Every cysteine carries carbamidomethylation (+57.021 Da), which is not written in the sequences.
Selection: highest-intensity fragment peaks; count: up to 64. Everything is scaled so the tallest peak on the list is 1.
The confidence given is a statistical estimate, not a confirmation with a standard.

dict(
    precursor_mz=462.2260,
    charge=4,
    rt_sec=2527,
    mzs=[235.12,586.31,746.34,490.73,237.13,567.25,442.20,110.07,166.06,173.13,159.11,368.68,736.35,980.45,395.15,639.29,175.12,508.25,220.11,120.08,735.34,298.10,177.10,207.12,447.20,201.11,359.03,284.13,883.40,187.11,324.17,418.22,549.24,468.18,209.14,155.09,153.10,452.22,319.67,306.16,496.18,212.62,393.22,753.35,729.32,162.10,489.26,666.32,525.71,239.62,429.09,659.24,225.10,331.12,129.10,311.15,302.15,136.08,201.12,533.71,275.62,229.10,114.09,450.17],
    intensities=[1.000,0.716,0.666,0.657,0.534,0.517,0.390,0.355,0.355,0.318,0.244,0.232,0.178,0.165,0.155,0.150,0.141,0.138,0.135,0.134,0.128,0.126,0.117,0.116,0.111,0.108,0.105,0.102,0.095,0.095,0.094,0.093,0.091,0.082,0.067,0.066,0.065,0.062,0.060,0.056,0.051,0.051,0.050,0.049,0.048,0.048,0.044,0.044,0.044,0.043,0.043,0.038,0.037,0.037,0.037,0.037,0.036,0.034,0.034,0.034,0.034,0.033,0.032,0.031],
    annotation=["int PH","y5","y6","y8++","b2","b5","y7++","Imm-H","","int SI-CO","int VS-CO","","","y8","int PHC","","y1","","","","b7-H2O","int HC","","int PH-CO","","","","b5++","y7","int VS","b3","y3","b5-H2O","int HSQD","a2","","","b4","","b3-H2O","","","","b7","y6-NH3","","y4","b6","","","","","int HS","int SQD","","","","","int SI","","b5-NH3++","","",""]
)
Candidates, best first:
1. VHSQDVSIPHCPAGWR	99%
Modifications: only the fixed ones
Chemical formula: C80H120N26O23S
Protein's organism: Homo sapiens
Precursor neutral mass: 1844.875 Da
Peptide ends: one end was not made by the enzyme
Order not fixed by the main ion series: V1-H2, G14-W15

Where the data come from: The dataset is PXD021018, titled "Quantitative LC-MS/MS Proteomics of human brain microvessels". This one is from Homo sapiens. Recorded for this sample: material: brain microvessels; extract: tryptic peptides (FASP). The peptides come from proteins digested with trypsin. Instrument: Q Exactive HF (fragmentation by HCD).